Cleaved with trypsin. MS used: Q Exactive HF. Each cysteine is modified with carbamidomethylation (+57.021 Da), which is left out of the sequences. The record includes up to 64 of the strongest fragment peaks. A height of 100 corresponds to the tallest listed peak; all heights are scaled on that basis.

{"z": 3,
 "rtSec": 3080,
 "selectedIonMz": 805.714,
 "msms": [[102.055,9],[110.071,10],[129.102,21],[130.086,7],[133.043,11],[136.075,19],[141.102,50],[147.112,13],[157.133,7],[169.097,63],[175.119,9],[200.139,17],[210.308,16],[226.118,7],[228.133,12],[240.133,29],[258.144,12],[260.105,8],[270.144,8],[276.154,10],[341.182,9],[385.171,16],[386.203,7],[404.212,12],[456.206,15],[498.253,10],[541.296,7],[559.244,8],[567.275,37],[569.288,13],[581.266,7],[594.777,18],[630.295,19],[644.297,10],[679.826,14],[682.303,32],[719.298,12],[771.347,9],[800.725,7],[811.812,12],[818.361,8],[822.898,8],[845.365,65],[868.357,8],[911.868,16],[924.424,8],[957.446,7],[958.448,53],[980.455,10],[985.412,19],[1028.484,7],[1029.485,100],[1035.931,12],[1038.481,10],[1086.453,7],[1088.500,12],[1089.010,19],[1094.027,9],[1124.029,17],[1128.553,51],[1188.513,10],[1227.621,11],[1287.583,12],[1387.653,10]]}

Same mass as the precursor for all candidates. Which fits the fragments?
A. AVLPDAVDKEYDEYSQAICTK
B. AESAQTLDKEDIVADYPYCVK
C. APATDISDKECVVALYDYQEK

Choice C (APATDISDKECVVALYDYQEK).

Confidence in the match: 0.99
Assignments:
  102.055 imm(E)
  129.102 y1-H2O
  130.086 y1-NH3
  133.043 imm(C(cam))
  136.075 imm(Y)
  141.102 a2
  147.112 y1
  169.097 b2
  240.133 b3
  258.144 y2-H2O
  260.105 int CV
  270.144 int PAT
  276.154 y2
  341.182 b4
  385.171 int PATD
  386.203 y3-H2O
  404.212 y3
  456.206 b5
  498.253 int PATDI
  541.296 a6
  567.275 y4
  569.288 b6
  644.297 b12++
  682.303 y5
  771.347 b8
  822.898 y13++
  845.365 y6
  958.448 y7
  1028.484 b10
  1029.485 y8
  1088.500 y18++
  1089.010 y18++ M+1
  1124.029 y19++
  1128.553 y9
  1188.513 b11
  1227.621 y10
  1287.583 b12
  1387.653 y11